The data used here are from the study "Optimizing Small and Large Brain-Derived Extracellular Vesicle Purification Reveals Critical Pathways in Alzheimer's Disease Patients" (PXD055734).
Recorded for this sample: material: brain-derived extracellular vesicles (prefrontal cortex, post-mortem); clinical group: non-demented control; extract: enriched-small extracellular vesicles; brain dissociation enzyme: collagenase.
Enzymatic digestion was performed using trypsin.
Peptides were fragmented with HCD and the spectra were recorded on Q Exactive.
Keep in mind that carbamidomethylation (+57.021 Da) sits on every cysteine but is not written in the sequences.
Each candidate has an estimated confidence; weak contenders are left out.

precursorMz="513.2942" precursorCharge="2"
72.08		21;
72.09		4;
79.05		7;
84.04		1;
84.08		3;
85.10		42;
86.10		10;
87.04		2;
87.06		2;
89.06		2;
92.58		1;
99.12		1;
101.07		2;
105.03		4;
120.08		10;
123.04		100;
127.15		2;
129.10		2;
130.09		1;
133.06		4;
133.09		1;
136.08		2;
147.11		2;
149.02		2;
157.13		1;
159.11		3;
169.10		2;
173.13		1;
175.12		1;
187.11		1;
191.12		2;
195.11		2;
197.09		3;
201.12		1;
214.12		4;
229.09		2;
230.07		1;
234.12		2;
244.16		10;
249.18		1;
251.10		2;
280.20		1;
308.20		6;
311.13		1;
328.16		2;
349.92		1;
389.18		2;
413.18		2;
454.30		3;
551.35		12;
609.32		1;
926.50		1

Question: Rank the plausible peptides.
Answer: {"VNNFPPLPK": 0.99}

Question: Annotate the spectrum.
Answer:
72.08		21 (Imm-V);
72.09		4 (?);
79.05		7 (?);
84.04		1 (?);
84.08		3 (Imm-K-NH3);
85.10		42 (?);
86.10		10 (Imm-L/I);
87.04		2 (?);
87.06		2 (Imm-N);
89.06		2 (?);
92.58		1 (?);
99.12		1 (?);
101.07		2 (?);
105.03		4 (?);
120.08		10 (Imm-F);
123.04		100 (?);
127.15		2 (?);
129.10		2 (y1-H2O);
130.09		1 (y1-NH3);
133.06		4 (?);
133.09		1 (?);
136.08		2 (?);
147.11		2 (y1);
149.02		2 (?);
157.13		1 (?);
159.11		3 (?);
169.10		2 (?);
173.13		1 (?);
175.12		1 (?);
187.11		1 (?);
191.12		2 (?);
195.11		2 (?);
197.09		3 (b2-NH3);
201.12		1 (?);
214.12		4 (b2);
229.09		2 (?);
230.07		1 (?);
234.12		2 (?);
244.16		10 (y2);
249.18		1 (?);
251.10		2 (?);
280.20		1 (?);
308.20		6 (int(PPL));
311.13		1 (b3-NH3);
328.16		2 (b3);
349.92		1 (?);
389.18		2 (?);
413.18		2 (?);
454.30		3 (y4);
551.35		12 (y5);
609.32		1 (?);
926.50		1 (y8)

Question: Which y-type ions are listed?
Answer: y1, y2, y4, y5 and y8.

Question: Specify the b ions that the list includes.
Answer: b2 and b3.